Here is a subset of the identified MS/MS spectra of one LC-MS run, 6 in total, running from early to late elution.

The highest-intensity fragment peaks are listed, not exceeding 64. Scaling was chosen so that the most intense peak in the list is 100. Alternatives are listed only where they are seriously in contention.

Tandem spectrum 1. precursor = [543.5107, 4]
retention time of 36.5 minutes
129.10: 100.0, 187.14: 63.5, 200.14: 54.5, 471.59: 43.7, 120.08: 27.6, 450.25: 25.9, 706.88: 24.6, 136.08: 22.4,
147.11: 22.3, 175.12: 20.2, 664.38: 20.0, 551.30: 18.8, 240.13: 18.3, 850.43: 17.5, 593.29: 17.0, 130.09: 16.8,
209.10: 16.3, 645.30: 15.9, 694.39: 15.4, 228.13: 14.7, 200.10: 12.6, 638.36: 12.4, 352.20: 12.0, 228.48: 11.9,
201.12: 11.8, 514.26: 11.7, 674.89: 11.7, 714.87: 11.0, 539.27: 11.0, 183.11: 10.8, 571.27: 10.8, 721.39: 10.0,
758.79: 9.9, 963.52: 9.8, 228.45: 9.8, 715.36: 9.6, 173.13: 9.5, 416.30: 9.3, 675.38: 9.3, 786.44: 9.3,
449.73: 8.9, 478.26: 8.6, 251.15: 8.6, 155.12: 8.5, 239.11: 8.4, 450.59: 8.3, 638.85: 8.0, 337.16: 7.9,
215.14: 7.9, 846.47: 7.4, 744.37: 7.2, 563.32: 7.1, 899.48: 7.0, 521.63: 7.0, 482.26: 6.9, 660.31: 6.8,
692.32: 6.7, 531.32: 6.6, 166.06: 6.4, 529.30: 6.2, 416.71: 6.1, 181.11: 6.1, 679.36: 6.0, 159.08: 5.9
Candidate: NLASEKQQMGADGM[Oxidation]YDKLR
Chance of being right: 0.90
Molecular formula: C89H147N27O32S2
Protein: Paired box protein Pax-6 (PAX6, P26367)
Residues: 129-147
Stretches of unproven order: N1-L2, A3-M9, G10-D12, G13-M14, K17-L18
Ions assigned:
129.10: 100.0 unassigned, 187.14: 63.5 unassigned, 200.14: 54.5 a2, 471.59: 43.7 unassigned, 120.08: 27.6 unassigned, 450.25: 25.9 unassigned, 706.88: 24.6 unassigned, 136.08: 22.4 immonium Y,
147.11: 22.3 unassigned, 175.12: 20.2 y1, 664.38: 20.0 unassigned, 551.30: 18.8 unassigned, 240.13: 18.3 unassigned, 850.43: 17.5 unassigned, 593.29: 17.0 unassigned, 130.09: 16.8 unassigned,
209.10: 16.3 unassigned, 645.30: 15.9 unassigned, 694.39: 15.4 y5, 228.13: 14.7 b2, 200.10: 12.6 unassigned, 638.36: 12.4 unassigned, 352.20: 12.0 unassigned, 228.48: 11.9 unassigned,
201.12: 11.8 unassigned, 514.26: 11.7 unassigned, 674.89: 11.7 unassigned, 714.87: 11.0 unassigned, 539.27: 11.0 y10-CH4SO++, 183.11: 10.8 unassigned, 571.27: 10.8 y10++, 721.39: 10.0 unassigned,
758.79: 9.9 unassigned, 963.52: 9.8 unassigned, 228.45: 9.8 unassigned, 715.36: 9.6 unassigned, 173.13: 9.5 unassigned, 416.30: 9.3 y3, 675.38: 9.3 unassigned, 786.44: 9.3 unassigned,
449.73: 8.9 y7++, 478.26: 8.6 unassigned, 251.15: 8.6 unassigned, 155.12: 8.5 unassigned, 239.11: 8.4 unassigned, 450.59: 8.3 unassigned, 638.85: 8.0 unassigned, 337.16: 7.9 unassigned,
215.14: 7.9 unassigned, 846.47: 7.4 unassigned, 744.37: 7.2 unassigned, 563.32: 7.1 unassigned, 899.48: 7.0 unassigned, 521.63: 7.0 unassigned, 482.26: 6.9 unassigned, 660.31: 6.8 unassigned,
692.32: 6.7 unassigned, 531.32: 6.6 y4, 166.06: 6.4 unassigned, 529.30: 6.2 unassigned, 416.71: 6.1 unassigned, 181.11: 6.1 unassigned, 679.36: 6.0 unassigned, 159.08: 5.9 unassigned
Likely also present: TLHAQIIEKDAM[Oxidation]IK/3 at m/z 542.97, with y1 147.11, b2 215.14, b3 352.20, b5 551.30, y5 593.29, b6 664.38, y6 721.39, y7 850.43, y8 963.52

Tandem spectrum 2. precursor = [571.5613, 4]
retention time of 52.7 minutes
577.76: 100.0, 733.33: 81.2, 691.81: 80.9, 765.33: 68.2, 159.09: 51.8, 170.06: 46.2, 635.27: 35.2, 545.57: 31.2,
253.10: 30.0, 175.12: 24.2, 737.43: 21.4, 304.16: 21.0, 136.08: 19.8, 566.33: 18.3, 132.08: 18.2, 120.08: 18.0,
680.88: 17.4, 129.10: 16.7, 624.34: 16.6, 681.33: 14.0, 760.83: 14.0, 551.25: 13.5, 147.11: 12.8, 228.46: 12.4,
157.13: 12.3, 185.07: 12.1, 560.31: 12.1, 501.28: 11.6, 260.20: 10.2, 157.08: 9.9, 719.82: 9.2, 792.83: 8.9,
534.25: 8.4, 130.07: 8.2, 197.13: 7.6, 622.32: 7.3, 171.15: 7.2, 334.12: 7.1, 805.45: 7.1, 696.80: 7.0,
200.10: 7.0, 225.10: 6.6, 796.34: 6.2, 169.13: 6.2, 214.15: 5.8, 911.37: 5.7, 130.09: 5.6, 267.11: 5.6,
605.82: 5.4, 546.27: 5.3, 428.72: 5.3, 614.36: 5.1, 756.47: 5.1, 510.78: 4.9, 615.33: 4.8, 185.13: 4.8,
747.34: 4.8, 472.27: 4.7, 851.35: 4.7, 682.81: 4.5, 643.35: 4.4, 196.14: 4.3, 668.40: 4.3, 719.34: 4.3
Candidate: HELELPHLTSALHPVHPDIK
Chance of being right: 0.90
Molecular formula: C104H163N29O29
Protein: E3 SUMO-protein ligase PIAS1 (PIAS1, O75925)
Residues: 118-137
Stretches of unproven order: H1-E2, L3-L5, P6-H7, L8-H13, P14-H16, P17-D18
Ions assigned:
577.76: 100.0 unassigned, 733.33: 81.2 unassigned, 691.81: 80.9 unassigned, 765.33: 68.2 unassigned, 159.09: 51.8 unassigned, 170.06: 46.2 unassigned, 635.27: 35.2 unassigned, 545.57: 31.2 unassigned,
253.10: 30.0 unassigned, 175.12: 24.2 unassigned, 737.43: 21.4 unassigned, 304.16: 21.0 unassigned, 136.08: 19.8 unassigned, 566.33: 18.3 unassigned, 132.08: 18.2 unassigned, 120.08: 18.0 unassigned,
680.88: 17.4 unassigned, 129.10: 16.7 y1-H2O, 624.34: 16.6 unassigned, 681.33: 14.0 unassigned, 760.83: 14.0 unassigned, 551.25: 13.5 unassigned, 147.11: 12.8 y1, 228.46: 12.4 unassigned,
157.13: 12.3 unassigned, 185.07: 12.1 unassigned, 560.31: 12.1 unassigned, 501.28: 11.6 unassigned, 260.20: 10.2 y2, 157.08: 9.9 unassigned, 719.82: 9.2 unassigned, 792.83: 8.9 unassigned,
534.25: 8.4 unassigned, 130.07: 8.2 unassigned, 197.13: 7.6 unassigned, 622.32: 7.3 b5, 171.15: 7.2 unassigned, 334.12: 7.1 unassigned, 805.45: 7.1 y7, 696.80: 7.0 unassigned,
200.10: 7.0 unassigned, 225.10: 6.6 unassigned, 796.34: 6.2 unassigned, 169.13: 6.2 unassigned, 214.15: 5.8 unassigned, 911.37: 5.7 unassigned, 130.09: 5.6 y1-NH3, 267.11: 5.6 b2,
605.82: 5.4 b11-H2O++, 546.27: 5.3 unassigned, 428.72: 5.3 b7++, 614.36: 5.1 unassigned, 756.47: 5.1 unassigned, 510.78: 4.9 unassigned, 615.33: 4.8 unassigned, 185.13: 4.8 unassigned,
747.34: 4.8 unassigned, 472.27: 4.7 y4, 851.35: 4.7 unassigned, 682.81: 4.5 unassigned, 643.35: 4.4 unassigned, 196.14: 4.3 unassigned, 668.40: 4.3 unassigned, 719.34: 4.3 unassigned

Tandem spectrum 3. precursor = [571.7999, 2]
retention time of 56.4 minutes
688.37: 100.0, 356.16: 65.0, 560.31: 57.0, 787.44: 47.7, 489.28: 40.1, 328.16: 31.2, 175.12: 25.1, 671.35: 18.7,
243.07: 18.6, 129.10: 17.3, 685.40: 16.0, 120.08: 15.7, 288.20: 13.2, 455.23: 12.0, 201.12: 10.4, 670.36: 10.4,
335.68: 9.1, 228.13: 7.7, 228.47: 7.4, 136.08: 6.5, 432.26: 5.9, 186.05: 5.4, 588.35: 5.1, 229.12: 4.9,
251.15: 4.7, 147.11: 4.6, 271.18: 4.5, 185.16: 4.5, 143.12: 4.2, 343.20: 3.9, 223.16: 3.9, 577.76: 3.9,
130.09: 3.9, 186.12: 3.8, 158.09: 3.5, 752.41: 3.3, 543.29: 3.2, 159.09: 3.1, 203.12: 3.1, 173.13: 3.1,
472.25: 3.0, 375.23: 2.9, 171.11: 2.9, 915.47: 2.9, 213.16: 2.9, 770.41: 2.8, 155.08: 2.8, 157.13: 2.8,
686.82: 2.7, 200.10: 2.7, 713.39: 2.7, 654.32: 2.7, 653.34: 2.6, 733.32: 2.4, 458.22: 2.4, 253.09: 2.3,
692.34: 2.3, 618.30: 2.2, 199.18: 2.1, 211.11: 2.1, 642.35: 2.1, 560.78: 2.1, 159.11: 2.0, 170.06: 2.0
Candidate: KERDAAPAER
Chance of being right: 0.90
Molecular formula: C46H79N17O17
Protein: Putative transmembrane protein INAFM2 (INAFM2, P0DMQ5)
Residues: 2-11
Stretches of unproven order: K1-A5, P7-E9
Ions assigned:
688.37: 100.0 unassigned, 356.16: 65.0 unassigned, 560.31: 57.0 unassigned, 787.44: 47.7 unassigned, 489.28: 40.1 unassigned, 328.16: 31.2 unassigned, 175.12: 25.1 y1, 671.35: 18.7 b6,
243.07: 18.6 unassigned, 129.10: 17.3 unassigned, 685.40: 16.0 unassigned, 120.08: 15.7 unassigned, 288.20: 13.2 unassigned, 455.23: 12.0 y4-NH3, 201.12: 10.4 unassigned, 670.36: 10.4 unassigned,
335.68: 9.1 unassigned, 228.13: 7.7 unassigned, 228.47: 7.4 unassigned, 136.08: 6.5 unassigned, 432.26: 5.9 unassigned, 186.05: 5.4 unassigned, 588.35: 5.1 unassigned, 229.12: 4.9 unassigned,
251.15: 4.7 unassigned, 147.11: 4.6 unassigned, 271.18: 4.5 unassigned, 185.16: 4.5 unassigned, 143.12: 4.2 unassigned, 343.20: 3.9 unassigned, 223.16: 3.9 unassigned, 577.76: 3.9 unassigned,
130.09: 3.9 unassigned, 186.12: 3.8 unassigned, 158.09: 3.5 y1-NH3, 752.41: 3.3 unassigned, 543.29: 3.2 y5, 159.09: 3.1 unassigned, 203.12: 3.1 unassigned, 173.13: 3.1 unassigned,
472.25: 3.0 y4, 375.23: 2.9 unassigned, 171.11: 2.9 unassigned, 915.47: 2.9 unassigned, 213.16: 2.9 unassigned, 770.41: 2.8 unassigned, 155.08: 2.8 unassigned, 157.13: 2.8 unassigned,
686.82: 2.7 unassigned, 200.10: 2.7 unassigned, 713.39: 2.7 unassigned, 654.32: 2.7 b6-NH3, 653.34: 2.6 b6-H2O, 733.32: 2.4 unassigned, 458.22: 2.4 unassigned, 253.09: 2.3 unassigned,
692.34: 2.3 unassigned, 618.30: 2.2 unassigned, 199.18: 2.1 unassigned, 211.11: 2.1 unassigned, 642.35: 2.1 unassigned, 560.78: 2.1 unassigned, 159.11: 2.0 unassigned, 170.06: 2.0 unassigned

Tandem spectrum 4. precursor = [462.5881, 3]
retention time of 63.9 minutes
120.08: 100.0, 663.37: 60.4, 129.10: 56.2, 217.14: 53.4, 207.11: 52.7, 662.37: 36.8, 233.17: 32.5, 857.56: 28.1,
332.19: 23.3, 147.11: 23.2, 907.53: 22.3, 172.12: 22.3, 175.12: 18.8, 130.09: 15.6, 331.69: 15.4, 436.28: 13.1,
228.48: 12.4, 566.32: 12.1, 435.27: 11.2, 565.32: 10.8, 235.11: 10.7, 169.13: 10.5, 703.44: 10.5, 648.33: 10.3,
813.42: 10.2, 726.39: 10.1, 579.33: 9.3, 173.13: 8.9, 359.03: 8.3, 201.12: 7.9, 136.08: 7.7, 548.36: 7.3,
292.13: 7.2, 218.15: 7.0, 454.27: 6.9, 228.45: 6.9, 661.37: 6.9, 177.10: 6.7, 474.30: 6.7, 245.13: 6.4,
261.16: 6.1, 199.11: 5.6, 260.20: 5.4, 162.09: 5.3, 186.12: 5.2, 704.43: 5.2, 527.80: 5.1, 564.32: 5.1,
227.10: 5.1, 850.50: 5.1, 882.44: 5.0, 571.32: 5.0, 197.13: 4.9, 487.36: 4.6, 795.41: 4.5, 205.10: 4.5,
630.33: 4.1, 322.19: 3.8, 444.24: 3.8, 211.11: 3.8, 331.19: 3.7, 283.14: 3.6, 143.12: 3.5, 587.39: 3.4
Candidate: MLSFGFTDKVIK
Chance of being right: 0.99
Molecular formula: C65H104N14O17S
Protein: MORC family CW-type zinc finger protein 4 (MORC4, Q8TE76)
Residues: 101-112
Stretches of unproven order: M1-L2, T7-D8, K9-V10
Ions assigned:
120.08: 100.0 immonium F, 663.37: 60.4 unassigned, 129.10: 56.2 y1-H2O, 217.14: 53.4 a2, 207.11: 52.7 unassigned, 662.37: 36.8 unassigned, 233.17: 32.5 unassigned, 857.56: 28.1 unassigned,
332.19: 23.3 unassigned, 147.11: 23.2 y1, 907.53: 22.3 y8, 172.12: 22.3 unassigned, 175.12: 18.8 unassigned, 130.09: 15.6 y1-NH3, 331.69: 15.4 unassigned, 436.28: 13.1 unassigned,
228.48: 12.4 unassigned, 566.32: 12.1 unassigned, 435.27: 11.2 unassigned, 565.32: 10.8 unassigned, 235.11: 10.7 unassigned, 169.13: 10.5 unassigned, 703.44: 10.5 y6, 648.33: 10.3 unassigned,
813.42: 10.2 unassigned, 726.39: 10.1 unassigned, 579.33: 9.3 unassigned, 173.13: 8.9 unassigned, 359.03: 8.3 unassigned, 201.12: 7.9 unassigned, 136.08: 7.7 unassigned, 548.36: 7.3 unassigned,
292.13: 7.2 SFG internal, 218.15: 7.0 unassigned, 454.27: 6.9 y8++, 228.45: 6.9 unassigned, 661.37: 6.9 unassigned, 177.10: 6.7 unassigned, 474.30: 6.7 unassigned, 245.13: 6.4 b2,
261.16: 6.1 unassigned, 199.11: 5.6 unassigned, 260.20: 5.4 y2, 162.09: 5.3 unassigned, 186.12: 5.2 unassigned, 704.43: 5.2 unassigned, 527.80: 5.1 y9++, 564.32: 5.1 unassigned,
227.10: 5.1 unassigned, 850.50: 5.1 y7, 882.44: 5.0 unassigned, 571.32: 5.0 y10++, 197.13: 4.9 unassigned, 487.36: 4.6 y4, 795.41: 4.5 unassigned, 205.10: 4.5 unassigned,
630.33: 4.1 unassigned, 322.19: 3.8 unassigned, 444.24: 3.8 TDKV internal, 211.11: 3.8 unassigned, 331.19: 3.7 unassigned, 283.14: 3.6 unassigned, 143.12: 3.5 unassigned, 587.39: 3.4 unassigned

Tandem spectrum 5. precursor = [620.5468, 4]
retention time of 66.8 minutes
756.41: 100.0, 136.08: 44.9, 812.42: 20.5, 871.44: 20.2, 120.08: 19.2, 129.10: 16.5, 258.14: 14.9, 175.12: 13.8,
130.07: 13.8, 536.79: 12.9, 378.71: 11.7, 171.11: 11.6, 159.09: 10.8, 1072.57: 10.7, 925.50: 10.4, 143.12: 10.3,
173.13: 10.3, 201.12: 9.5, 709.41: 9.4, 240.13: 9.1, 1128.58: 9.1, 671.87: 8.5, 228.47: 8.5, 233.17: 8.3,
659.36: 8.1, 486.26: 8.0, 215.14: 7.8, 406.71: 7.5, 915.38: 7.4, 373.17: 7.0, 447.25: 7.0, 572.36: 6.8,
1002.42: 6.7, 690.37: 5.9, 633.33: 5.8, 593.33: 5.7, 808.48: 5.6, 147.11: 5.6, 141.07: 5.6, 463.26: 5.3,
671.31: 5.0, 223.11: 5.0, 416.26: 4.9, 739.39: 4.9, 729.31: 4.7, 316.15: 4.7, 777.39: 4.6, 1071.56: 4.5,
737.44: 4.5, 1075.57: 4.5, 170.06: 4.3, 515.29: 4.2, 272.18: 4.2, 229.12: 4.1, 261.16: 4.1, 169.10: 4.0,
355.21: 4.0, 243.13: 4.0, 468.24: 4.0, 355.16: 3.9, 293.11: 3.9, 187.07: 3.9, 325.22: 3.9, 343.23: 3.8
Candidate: ADARQEEDSYEIFICHANVIR
Chance of being right: 0.99
Molecular formula: C106H163N31O36S
Protein: Serine/threonine-protein phosphatase PGAM5, mitochondrial (PGAM5, Q96HS1)
Residues: 215-235
Stretches of unproven order: A1-D2, A3-E6, E7-D8, Y10-E11, A17-I20
Ions assigned:
756.41: 100.0 unassigned, 136.08: 44.9 immonium Y, 812.42: 20.5 y7, 871.44: 20.2 unassigned, 120.08: 19.2 immonium F, 129.10: 16.5 unassigned, 258.14: 14.9 unassigned, 175.12: 13.8 y1,
130.07: 13.8 unassigned, 536.79: 12.9 y9++, 378.71: 11.7 unassigned, 171.11: 11.6 unassigned, 159.09: 10.8 unassigned, 1072.57: 10.7 y9, 925.50: 10.4 y8, 143.12: 10.3 unassigned,
173.13: 10.3 unassigned, 201.12: 9.5 unassigned, 709.41: 9.4 y6, 240.13: 9.1 unassigned, 1128.58: 9.1 unassigned, 671.87: 8.5 unassigned, 228.47: 8.5 unassigned, 233.17: 8.3 unassigned,
659.36: 8.1 unassigned, 486.26: 8.0 unassigned, 215.14: 7.8 unassigned, 406.71: 7.5 y7++, 915.38: 7.4 b8, 373.17: 7.0 unassigned, 447.25: 7.0 unassigned, 572.36: 6.8 y5,
1002.42: 6.7 b9, 690.37: 5.9 unassigned, 633.33: 5.8 unassigned, 593.33: 5.7 y10++, 808.48: 5.6 unassigned, 147.11: 5.6 unassigned, 141.07: 5.6 unassigned, 463.26: 5.3 y8++,
671.31: 5.0 b6, 223.11: 5.0 unassigned, 416.26: 4.9 unassigned, 739.39: 4.9 y12++, 729.31: 4.7 unassigned, 316.15: 4.7 unassigned, 777.39: 4.6 unassigned, 1071.56: 4.5 unassigned,
737.44: 4.5 unassigned, 1075.57: 4.5 unassigned, 170.06: 4.3 unassigned, 515.29: 4.2 unassigned, 272.18: 4.2 unassigned, 229.12: 4.1 unassigned, 261.16: 4.1 unassigned, 169.10: 4.0 unassigned,
355.21: 4.0 y6++, 243.13: 4.0 unassigned, 468.24: 4.0 unassigned, 355.16: 3.9 unassigned, 293.11: 3.9 unassigned, 187.07: 3.9 b2, 325.22: 3.9 unassigned, 343.23: 3.8 unassigned
Likely also present: LGSLDPGWLQR/2 at m/z 621.34, with b2 171.11, b3 258.14, y3 416.26, b5 486.26, y5 659.36, y6 756.41, y7 871.44, y9 1071.56, y10 1128.58

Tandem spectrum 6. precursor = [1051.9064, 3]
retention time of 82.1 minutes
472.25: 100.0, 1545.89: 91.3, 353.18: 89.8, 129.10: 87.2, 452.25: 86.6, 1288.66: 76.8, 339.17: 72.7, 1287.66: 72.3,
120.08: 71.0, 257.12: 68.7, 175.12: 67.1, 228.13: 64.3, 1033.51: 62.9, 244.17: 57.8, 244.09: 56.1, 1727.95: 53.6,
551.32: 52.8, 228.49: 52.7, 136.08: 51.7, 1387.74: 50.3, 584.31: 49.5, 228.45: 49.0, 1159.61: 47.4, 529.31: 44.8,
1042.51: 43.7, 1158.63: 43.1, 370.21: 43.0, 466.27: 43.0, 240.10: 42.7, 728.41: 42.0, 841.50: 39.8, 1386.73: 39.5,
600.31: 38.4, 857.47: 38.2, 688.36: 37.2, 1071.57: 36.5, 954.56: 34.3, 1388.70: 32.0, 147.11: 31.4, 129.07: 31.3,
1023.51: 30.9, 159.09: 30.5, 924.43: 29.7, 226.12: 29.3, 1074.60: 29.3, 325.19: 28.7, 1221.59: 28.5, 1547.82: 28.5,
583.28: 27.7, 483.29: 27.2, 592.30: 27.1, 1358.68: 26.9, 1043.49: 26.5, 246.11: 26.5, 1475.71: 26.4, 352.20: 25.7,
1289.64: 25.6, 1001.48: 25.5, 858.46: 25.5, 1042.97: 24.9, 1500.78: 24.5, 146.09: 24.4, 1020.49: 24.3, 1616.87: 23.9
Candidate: QQIILANQDGGTVAGAAPTFFVILKQPGNGK
Chance of being right: 0.90
Molecular formula: C142H229N39O42
Protein: MAX gene-associated protein (MGA, Q8IWI9)
Residues: 5-35
Stretches of unproven order: L5-A17, P18-V22, P27-G30
Ions assigned:
472.25: 100.0 y5, 1545.89: 91.3 y14, 353.18: 89.8 b3-NH3, 129.10: 87.2 y1-H2O, 452.25: 86.6 unassigned, 1288.66: 76.8 unassigned, 339.17: 72.7 unassigned, 1287.66: 72.3 unassigned,
120.08: 71.0 immonium F, 257.12: 68.7 b2, 175.12: 67.1 unassigned, 228.13: 64.3 VAG internal, 1033.51: 62.9 unassigned, 244.17: 57.8 unassigned, 244.09: 56.1 unassigned, 1727.95: 53.6 y17-NH3,
551.32: 52.8 unassigned, 228.49: 52.7 unassigned, 136.08: 51.7 unassigned, 1387.74: 50.3 unassigned, 584.31: 49.5 unassigned, 228.45: 49.0 unassigned, 1159.61: 47.4 unassigned, 529.31: 44.8 unassigned,
1042.51: 43.7 unassigned, 1158.63: 43.1 unassigned, 370.21: 43.0 b3, 466.27: 43.0 b4-NH3, 240.10: 42.7 b2-NH3, 728.41: 42.0 y7, 841.50: 39.8 unassigned, 1386.73: 39.5 unassigned,
600.31: 38.4 y6, 857.47: 38.2 unassigned, 688.36: 37.2 unassigned, 1071.57: 36.5 unassigned, 954.56: 34.3 y9, 1388.70: 32.0 unassigned, 147.11: 31.4 y1, 129.07: 31.3 unassigned,
1023.51: 30.9 unassigned, 159.09: 30.5 unassigned, 924.43: 29.7 unassigned, 226.12: 29.3 unassigned, 1074.60: 29.3 unassigned, 325.19: 28.7 unassigned, 1221.59: 28.5 unassigned, 1547.82: 28.5 unassigned,
583.28: 27.7 y6-NH3, 483.29: 27.2 b4, 592.30: 27.1 unassigned, 1358.68: 26.9 unassigned, 1043.49: 26.5 unassigned, 246.11: 26.5 unassigned, 1475.71: 26.4 unassigned, 352.20: 25.7 b3-H2O,
1289.64: 25.6 unassigned, 1001.48: 25.5 unassigned, 858.46: 25.5 unassigned, 1042.97: 24.9 unassigned, 1500.78: 24.5 unassigned, 146.09: 24.4 unassigned, 1020.49: 24.3 unassigned, 1616.87: 23.9 unassigned

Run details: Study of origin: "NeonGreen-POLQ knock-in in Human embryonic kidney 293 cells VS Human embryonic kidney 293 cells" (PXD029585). Source organism: Homo sapiens. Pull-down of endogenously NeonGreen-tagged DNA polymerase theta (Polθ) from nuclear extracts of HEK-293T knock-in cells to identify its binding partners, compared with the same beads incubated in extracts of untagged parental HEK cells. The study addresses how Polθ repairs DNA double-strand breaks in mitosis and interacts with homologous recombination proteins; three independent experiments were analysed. Sample details: strain: HEK-293T; material: nuclear extract; extract: mNeonGreen-Trap immunoprecipitation. Enzyme used for proteolysis: trypsin. Note that the data were acquired on Orbitrap Exploris 480 with HCD fragmentation.